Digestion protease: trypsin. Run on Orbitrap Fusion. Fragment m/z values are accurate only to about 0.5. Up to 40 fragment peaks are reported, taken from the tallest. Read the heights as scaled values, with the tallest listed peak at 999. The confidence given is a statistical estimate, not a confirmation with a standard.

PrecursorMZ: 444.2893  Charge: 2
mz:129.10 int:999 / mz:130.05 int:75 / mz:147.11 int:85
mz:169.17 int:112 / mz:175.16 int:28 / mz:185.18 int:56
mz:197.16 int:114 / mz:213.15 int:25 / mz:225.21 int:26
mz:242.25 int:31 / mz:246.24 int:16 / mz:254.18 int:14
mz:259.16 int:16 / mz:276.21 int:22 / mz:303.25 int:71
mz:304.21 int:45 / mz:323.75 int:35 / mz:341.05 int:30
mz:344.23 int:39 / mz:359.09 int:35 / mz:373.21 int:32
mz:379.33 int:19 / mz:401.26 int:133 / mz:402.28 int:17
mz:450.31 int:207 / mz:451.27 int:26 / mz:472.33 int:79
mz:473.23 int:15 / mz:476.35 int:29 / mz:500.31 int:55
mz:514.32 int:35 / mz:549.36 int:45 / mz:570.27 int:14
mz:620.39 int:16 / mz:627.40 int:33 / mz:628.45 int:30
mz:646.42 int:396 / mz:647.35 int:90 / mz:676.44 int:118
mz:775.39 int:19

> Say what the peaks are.
y1-H2O 129.10 | y1 147.11 | b2-NH3 225.21 | b2 242.25 | y2 246.24 | y3 303.25 | y6 2+ 323.75 | y4 450.31 | y4 13C 451.27 | y5 549.36 | y6 646.42 | y6 13C 647.35

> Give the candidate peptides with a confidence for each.
LKPVFGVK (confidence 99%)